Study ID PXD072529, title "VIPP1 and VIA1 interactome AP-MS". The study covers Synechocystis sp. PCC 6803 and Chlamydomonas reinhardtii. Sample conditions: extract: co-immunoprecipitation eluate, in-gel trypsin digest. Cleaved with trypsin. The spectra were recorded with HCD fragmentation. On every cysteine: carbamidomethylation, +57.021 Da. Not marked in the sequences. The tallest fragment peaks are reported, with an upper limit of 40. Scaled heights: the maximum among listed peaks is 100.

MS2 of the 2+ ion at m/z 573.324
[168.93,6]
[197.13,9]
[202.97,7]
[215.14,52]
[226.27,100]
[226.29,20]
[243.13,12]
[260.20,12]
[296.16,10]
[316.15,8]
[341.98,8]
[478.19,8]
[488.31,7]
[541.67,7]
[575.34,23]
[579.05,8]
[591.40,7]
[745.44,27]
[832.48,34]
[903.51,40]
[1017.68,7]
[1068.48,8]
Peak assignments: a2 (215.14); b2 (243.13); y2 (260.20); b3-H2O (296.16); internal SEV (316.15); y4 (488.31); y5 (575.34); y7 (745.44); y8 (832.48); y9 (903.51)
Sequences that fit:
1. ELASGISEVIK (prob. 99%)
Elemental formula: C50H88N12O18
Calculated mass: 1144.6340 Da
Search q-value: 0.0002
Protein: 3-dehydroquinate synthase, chloroplastic (CHLRE_08g368950v5, A8J463)
Protein positions: 281-291
Species: Chlamydomonas reinhardtii